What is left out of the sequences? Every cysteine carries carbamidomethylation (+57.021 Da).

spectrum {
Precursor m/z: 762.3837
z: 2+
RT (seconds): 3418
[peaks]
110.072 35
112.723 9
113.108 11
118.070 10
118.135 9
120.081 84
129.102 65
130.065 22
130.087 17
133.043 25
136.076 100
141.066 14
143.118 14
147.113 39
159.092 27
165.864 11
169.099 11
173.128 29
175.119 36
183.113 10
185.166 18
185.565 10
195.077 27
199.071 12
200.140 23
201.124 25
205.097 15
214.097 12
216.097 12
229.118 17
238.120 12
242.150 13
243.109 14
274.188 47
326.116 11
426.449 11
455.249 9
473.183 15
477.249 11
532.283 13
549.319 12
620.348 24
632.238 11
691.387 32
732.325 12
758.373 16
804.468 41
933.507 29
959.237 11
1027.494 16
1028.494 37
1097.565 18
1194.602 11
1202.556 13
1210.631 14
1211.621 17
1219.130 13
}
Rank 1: ANQNYELAANLFR
ID confidence: confident, 99%
Modified residues: none
Calculated monoisotopic mass: 1522.7528 Da
Error: +0.0 ppm
Matched intensity: 32%
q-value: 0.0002
Precursor neutral mass: 1522.753 Da
Peaks accounted for: imm F 120.081; imm Y 136.076; y1 175.119; y4-NH3 532.283; y4 549.319; y5 620.348; y6 691.387; y7 804.468; y8 933.507; b11 1202.556; y10 1210.631

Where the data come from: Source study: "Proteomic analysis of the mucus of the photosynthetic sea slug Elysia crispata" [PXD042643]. Taxonomy: Elysia crispata. Conditions of this sample: material: mucus; time: adult. Cleavage enzyme: trypsin. Fragmentation was carried out by HCD, with Q Exactive as the instrument.